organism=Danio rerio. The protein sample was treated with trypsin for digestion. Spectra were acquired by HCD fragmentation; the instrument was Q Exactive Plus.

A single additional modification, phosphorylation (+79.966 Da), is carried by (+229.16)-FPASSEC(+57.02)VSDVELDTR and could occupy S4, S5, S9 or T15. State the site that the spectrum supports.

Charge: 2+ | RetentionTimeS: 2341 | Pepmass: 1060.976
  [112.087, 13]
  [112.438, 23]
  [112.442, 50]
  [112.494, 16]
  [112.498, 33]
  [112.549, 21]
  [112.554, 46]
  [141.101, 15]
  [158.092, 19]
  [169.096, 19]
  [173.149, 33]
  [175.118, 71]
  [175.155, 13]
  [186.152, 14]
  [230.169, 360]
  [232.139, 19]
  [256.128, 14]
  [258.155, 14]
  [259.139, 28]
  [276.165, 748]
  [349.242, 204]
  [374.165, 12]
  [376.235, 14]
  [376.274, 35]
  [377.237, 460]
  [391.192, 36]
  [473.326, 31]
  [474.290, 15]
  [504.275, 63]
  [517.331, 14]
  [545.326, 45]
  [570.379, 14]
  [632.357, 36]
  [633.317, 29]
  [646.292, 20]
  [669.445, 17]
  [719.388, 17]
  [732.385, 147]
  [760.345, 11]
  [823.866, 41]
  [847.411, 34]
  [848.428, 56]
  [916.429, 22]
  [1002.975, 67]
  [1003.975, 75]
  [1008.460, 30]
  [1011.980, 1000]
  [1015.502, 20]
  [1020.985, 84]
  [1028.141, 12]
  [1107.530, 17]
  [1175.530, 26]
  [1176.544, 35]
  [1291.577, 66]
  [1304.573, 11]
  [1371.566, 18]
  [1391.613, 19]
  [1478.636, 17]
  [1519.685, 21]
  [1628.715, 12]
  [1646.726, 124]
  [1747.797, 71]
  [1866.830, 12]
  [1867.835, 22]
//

Localized to S9: (+229.16)-FPASSEC(+57.02)VS(+79.97)DVELDTR. For b5 at 719.388, b6 at 848.428 and b7 at 1008.460, S9 gives a match and placement on S5 gives none. A modification at S9 accounts for b4 at 632.357, b6 at 848.428 and b7 at 1008.460, whereas one at S4 does not. y2 at 276.165, y4 at 504.275 and y6 at 732.385 can be explained by S9 but not by T15.

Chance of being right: 99%
Peak identities: 175.118 y1 +R, 276.165 y2 +T, 391.192 y3 +D, 504.275 y4 +L, 633.317 y5 +E, 732.385 y6 +V, 847.411 y7 +D, 377.237 b1 +(+229.16)-F, 474.290 b2 +P, 545.326 b3 +A, 632.357 b4 +S, 719.388 b5 +S, 848.428 b6 +E, 1008.460 b7 +C(+57.02), 1107.530 b8 +V, 158.092 y1-NH3, 258.155 y2-H2O, 259.139 y2-NH3, 374.165 y3-NH3, 916.429 y8-H3PO4, 1015.502 y9-H3PO4, 1175.530 y10-H3PO4, 1304.573 y11-H3PO4, 1391.613 y12-H3PO4, 1478.636 y13-H3PO4, 1646.726 y15-H3PO4, 823.866 y15-H3PO4^2, 1176.544 b9-H3PO4, 1291.577 b10-H3PO4, 1519.685 b12-H3PO4, 1747.797 b14-H3PO4, 349.242 a1, 517.331 a3, 1011.980 precursor-H3PO4^2, 141.101 int PA-CO, 169.096 int PA, 256.128 int PAS, 112.087 imm(R-NH3), 230.169 intact tag